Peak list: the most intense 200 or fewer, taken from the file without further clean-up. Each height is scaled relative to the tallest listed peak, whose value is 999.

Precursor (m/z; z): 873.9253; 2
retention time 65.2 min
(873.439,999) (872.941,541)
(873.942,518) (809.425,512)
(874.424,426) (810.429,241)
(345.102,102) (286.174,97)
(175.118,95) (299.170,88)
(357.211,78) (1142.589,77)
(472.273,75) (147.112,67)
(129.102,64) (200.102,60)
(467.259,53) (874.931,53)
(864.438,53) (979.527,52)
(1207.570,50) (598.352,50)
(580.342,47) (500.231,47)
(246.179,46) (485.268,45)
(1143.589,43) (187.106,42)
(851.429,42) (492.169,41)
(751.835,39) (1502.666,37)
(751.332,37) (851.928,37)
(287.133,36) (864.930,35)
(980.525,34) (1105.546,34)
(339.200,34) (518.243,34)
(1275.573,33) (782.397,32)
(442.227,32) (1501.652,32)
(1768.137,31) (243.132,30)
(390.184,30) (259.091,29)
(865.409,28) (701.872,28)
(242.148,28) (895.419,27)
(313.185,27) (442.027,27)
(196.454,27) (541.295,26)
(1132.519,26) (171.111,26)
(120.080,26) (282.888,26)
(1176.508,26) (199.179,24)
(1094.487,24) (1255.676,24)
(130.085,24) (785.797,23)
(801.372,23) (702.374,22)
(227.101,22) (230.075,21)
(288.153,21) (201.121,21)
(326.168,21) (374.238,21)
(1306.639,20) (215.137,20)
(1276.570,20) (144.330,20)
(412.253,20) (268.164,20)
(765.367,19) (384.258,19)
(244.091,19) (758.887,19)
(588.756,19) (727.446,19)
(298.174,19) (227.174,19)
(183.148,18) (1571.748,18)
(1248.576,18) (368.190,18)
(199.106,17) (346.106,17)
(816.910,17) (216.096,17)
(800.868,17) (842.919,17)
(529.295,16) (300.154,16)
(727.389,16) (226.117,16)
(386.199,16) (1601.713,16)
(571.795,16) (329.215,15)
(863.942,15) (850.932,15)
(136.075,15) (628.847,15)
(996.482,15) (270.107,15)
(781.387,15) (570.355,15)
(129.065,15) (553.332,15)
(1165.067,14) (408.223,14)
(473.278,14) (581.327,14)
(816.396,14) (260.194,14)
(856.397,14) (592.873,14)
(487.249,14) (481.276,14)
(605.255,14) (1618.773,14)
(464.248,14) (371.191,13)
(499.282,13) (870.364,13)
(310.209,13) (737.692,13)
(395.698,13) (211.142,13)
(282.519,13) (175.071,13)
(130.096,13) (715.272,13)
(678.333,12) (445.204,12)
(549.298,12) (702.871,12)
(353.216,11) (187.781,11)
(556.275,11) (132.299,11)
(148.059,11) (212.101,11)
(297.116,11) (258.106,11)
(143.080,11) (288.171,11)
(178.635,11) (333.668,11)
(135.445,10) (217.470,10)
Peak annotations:
mz,ion
120.080,imm(F)
129.102,y1-H2O
130.085,y1-NH3
136.075,imm(Y)
147.112,y1
230.075,b2
246.179,y2
326.168,int VPE
345.102,b3
346.106,b3 M+1
357.211,y3-H2O
472.273,y4
473.278,y4 M+1
492.169,b4
553.332,y5-H2O
571.795,y9++
588.756,b9++
605.255,b5
701.872,y11++
702.374,y11++ M+1
702.871,y11++ M+2
727.446,y6
751.332,b12++
751.835,b12++ M+1
800.868,b13++
801.372,b13++ M+1
816.396,y13++
865.409,precursor-NH3++
979.527,y8
980.525,y8 M+1
1142.589,y9
1143.589,y9 M+1
1176.508,b9
1255.676,y10
1275.573,b10
1276.570,b10 M+1
1501.652,b12
1502.666,b12 M+1
Plausible peptides:
* DNDFIYHDRVPEVK (almost certain)
Modifications: none | Molecular formula: C78H115N21O25 | Calculated mass: 1745.8373 Da | Precursor error: -0.7 ppm | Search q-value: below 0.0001 | Protein: Programmed cell death 6-interacting protein (pdcd6ip, A0A671U1Q6) | Location: 313-326 | Residues whose order the peaks leave open: H7-D8, P11-E12
Probable co-eluting peptide: GSSPLVLEEASASQASSK (2+, m/z 874.44): b5 442.227, b6 541.295, y7 678.333, y8 765.367, y11 1094.487, y12 1207.570, y13 1306.639

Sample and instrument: Organism: Sparus aurata. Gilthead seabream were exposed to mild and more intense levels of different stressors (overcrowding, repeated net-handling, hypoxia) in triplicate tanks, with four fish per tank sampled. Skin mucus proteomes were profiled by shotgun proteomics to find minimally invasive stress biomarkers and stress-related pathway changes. Recorded for this sample: material: skin mucus; treatment: hypoxia. Proteins were subjected to digestion with trypsin. MS instrument: Q Exactive.